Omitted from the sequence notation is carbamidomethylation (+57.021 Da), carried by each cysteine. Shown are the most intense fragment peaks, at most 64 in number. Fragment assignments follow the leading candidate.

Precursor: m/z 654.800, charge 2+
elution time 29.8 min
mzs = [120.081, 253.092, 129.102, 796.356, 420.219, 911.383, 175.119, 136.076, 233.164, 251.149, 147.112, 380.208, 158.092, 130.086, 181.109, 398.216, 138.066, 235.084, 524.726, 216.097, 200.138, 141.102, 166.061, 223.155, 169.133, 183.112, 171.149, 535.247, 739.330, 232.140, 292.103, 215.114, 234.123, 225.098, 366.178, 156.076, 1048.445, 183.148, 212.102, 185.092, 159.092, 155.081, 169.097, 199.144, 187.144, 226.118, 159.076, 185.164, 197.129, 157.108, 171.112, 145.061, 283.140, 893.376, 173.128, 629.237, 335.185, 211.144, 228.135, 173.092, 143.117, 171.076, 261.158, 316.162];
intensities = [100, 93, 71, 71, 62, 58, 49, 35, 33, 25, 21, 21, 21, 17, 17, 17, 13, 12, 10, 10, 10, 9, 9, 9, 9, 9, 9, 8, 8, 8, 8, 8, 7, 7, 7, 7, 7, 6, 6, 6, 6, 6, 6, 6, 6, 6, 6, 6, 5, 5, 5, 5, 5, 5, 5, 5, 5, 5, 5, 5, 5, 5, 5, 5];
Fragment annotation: 175.119: y1+, 232.140: y2+, 420.219: y4+, 535.247: y5+, 739.330: y7+, 796.356: y8+, 911.383: y9+, 1048.445: y10+, 524.726: y10++, 261.158: b2+, 398.216: b3+, 157.108: y1-H2O+, 158.092: y1-NH3+, 215.114: y2-NH3+, 316.162: y3-NH3+, 893.376: y9-H2O+, 380.208: b3-H2O+, 233.164: a2+, 159.076: TG internal, 223.155: LH-CO internal, 225.098: HD-CO internal, 251.149: LH internal, 253.092: HD internal, 366.178: LHD internal, 120.081: imm(F)
Plausible peptides:
  FLHDGGFDSTGR (near certain, 99%)
Formula: C57H81N17O19
Theoretical neutral mass: 1307.5895 Da
Cleavages seen: 8 of 11
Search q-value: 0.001

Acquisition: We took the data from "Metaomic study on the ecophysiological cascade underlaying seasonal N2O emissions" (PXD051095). Sample conditions: organism: wastewater treatment plant microbial community; extract: total protein, tryptic peptides. The protease used was trypsin. These are HCD spectra acquired on Q Exactive Plus.